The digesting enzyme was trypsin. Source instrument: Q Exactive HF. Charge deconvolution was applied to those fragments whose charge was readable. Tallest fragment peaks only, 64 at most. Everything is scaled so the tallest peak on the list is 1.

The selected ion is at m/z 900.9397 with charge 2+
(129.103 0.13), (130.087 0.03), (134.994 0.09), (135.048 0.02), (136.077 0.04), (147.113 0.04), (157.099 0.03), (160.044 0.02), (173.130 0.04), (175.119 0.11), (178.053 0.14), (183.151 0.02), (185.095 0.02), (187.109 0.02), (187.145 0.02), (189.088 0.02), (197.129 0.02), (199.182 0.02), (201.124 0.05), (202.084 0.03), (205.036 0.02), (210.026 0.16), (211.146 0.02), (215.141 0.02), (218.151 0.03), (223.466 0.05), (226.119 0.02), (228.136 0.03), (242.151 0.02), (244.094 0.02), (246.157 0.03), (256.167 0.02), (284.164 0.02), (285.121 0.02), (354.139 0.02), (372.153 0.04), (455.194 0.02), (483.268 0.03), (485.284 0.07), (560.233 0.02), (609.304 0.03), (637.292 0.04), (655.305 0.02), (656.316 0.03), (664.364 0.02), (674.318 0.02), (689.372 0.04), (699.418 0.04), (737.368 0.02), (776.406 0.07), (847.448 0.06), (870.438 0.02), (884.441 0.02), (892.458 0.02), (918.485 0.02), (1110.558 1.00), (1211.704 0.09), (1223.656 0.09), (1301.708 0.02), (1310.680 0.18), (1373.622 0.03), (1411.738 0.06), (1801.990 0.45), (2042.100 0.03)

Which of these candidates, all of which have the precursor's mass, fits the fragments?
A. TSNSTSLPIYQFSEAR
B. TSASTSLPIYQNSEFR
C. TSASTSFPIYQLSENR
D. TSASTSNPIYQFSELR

Choice A (TSNSTSLPIYQFSEAR). Per candidate, the matched b and y ions number 9 for A, 2 for B, 3 for C and 2 for D.

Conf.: 0.99
Ion assignments: 1110.558 (y9), 1310.680 (y11), 175.119 (y1), 1223.656 (y10), 1411.738 (y12), 201.124 (int(SL)), 173.130 (int(SL-CO)), 372.153 (b4-H2O), 136.077 (imm(Y)), 246.157 (y2), 609.304 (y5), 202.084 (int(SN)), 737.368 (y6), 285.121 (b3-H2O), 560.233 (b6-H2O), 189.088 (b2), 183.151 (int(LP-CO)), 884.441 (b9-NH3), 211.146 (int(LP))